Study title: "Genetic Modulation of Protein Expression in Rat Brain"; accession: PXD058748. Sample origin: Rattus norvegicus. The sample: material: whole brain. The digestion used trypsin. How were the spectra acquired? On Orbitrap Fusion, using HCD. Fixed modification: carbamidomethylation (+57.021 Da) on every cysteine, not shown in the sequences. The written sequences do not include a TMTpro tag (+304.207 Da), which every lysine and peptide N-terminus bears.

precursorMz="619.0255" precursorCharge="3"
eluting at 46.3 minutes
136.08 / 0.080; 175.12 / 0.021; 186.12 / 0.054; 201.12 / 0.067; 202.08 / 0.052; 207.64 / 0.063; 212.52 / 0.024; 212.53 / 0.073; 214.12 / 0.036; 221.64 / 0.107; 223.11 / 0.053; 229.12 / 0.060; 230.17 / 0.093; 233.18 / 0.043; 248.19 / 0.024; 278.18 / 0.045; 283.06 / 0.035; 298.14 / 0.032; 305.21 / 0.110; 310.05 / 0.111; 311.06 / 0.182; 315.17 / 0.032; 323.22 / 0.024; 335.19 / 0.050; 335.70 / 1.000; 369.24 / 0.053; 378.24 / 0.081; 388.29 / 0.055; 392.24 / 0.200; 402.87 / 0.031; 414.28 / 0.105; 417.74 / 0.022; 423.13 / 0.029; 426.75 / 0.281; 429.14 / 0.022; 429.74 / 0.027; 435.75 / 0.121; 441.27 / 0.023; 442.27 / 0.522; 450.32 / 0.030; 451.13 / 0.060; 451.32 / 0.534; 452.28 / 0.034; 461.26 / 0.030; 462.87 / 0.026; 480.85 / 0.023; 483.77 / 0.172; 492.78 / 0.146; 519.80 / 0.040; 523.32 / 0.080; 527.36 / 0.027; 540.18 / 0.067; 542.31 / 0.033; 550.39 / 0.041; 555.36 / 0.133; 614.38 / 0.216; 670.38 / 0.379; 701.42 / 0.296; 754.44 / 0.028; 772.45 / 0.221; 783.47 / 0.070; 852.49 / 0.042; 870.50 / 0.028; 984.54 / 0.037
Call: HLDLSNVASYK [high, 99%]
Theoretical neutral mass: 1854.0496 Da; Error: +2.7 ppm; Intensity explained: 77%; Cleavages seen: 10 of 10; From protein: Protein kinase C and casein kinase substrate in neurons 2 protein (Pacsin2, Q9QY17); Residues: 254-264; Organism: Rattus norvegicus; Precursor neutral mass: 1854.055 Da; Order not shown by the fragments: none
Matched peaks: [(136.08, "Y immonium"), (186.12, "internal NV-CO"), (201.12, "internal LS"), (202.08, "internal SN"), (214.12, "internal NV"), (221.64, "b1 2+"), (229.12, "internal LD"), (278.18, "b2 2+"), (305.21, "intact tag"), (315.17, "internal LSN"), (335.70, "b3 2+"), (392.24, "b4 2+"), (414.28, "a1"), (426.75, "b5-H2O 2+"), (435.75, "b5 2+"), (442.27, "b1"), (451.32, "y1"), (483.77, "b6-H2O 2+"), (492.78, "b6 2+"), (527.36, "a2"), (542.31, "b7 2+"), (555.36, "b2"), (614.38, "y2"), (670.38, "b3"), (701.42, "y3"), (754.44, "y4-H2O"), (772.45, "y4"), (783.47, "b4"), (852.49, "b5-H2O"), (870.50, "b5"), (984.54, "b6")]